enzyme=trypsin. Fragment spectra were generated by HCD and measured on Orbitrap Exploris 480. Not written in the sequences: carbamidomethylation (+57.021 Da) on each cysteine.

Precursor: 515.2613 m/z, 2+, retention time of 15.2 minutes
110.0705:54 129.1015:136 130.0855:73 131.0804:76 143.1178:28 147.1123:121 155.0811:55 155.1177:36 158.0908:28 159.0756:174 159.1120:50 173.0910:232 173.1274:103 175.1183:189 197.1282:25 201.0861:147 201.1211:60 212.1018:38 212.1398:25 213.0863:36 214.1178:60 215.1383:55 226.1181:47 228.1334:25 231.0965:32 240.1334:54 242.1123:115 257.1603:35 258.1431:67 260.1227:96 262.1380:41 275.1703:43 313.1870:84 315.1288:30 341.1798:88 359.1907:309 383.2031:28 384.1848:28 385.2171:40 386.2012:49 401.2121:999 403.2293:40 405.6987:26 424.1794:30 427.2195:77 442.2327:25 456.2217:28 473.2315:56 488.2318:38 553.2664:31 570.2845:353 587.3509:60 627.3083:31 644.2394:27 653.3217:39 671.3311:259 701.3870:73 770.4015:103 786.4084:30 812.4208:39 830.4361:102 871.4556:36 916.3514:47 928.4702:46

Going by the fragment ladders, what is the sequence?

The precursor is at m/z 515.2613, its charge is 2+, and its neutral mass is 1028.508 Da.

y ladder as read from the C-terminus, with water plus a proton (19.018) as the base:
y1 147.1123: +128.0945 = K
y2 262.1380: +115.0257 = D
y4 473.2315: +211.0935 = maybe N + P; order not shown
y5 570.2845: +97.0530 = P
y7 770.4015: +200.1170 = maybe L/I + S, or T + V; order not shown
y8 871.4556: +101.0541 = T
y9 928.4702: +57.0146 = G
From the end of the y ladder to the whole peptide (MH+): 101.05 = T

b ions: N-terminus first, starting mass one proton (1.007):
b2 159.0756: +158.0683 = maybe A + S, or G + T; order not shown
b3 260.1227: +101.0471 = T
b4 359.1907: +99.0680 = V
b 671.3311: +312.1404 = an unread stretch
MH+ - H2O - last b ion: 340.17 = an unread stretch

From b 359.1907, y 570.2845 and the neutral mass: 101.05 = T
From b 671.3311, y 473.2315 and the neutral mass: 114.04 = N
From b 671.3311, y 262.1380 and the neutral mass: 97.05 = P

Calculated mass 1028.514 Da; matched peptide TGTVTPNPDK.

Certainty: 99%
Ions assigned: {"y1-H2O": 129.1015, "y1-NH3": 130.0855, "a2": 131.0804, "y1": 147.1123, "b2": 159.0756, "int. GTV-H2O": 240.1334, "b3-H2O": 242.1123, "int. GTV": 258.1431, "b3": 260.1227, "y2": 262.1380, "b4-H2O": 341.1798, "b4": 359.1907, "int. PNPD": 424.1794, "y8-H2O++": 427.2195, "b5-H2O": 442.2327, "y9-NH3++": 456.2217, "y4": 473.2315, "y5": 570.2845, "b7-H2O": 653.3217, "b7": 671.3311, "y7": 770.4015, "y8": 871.4556, "y9": 928.4702}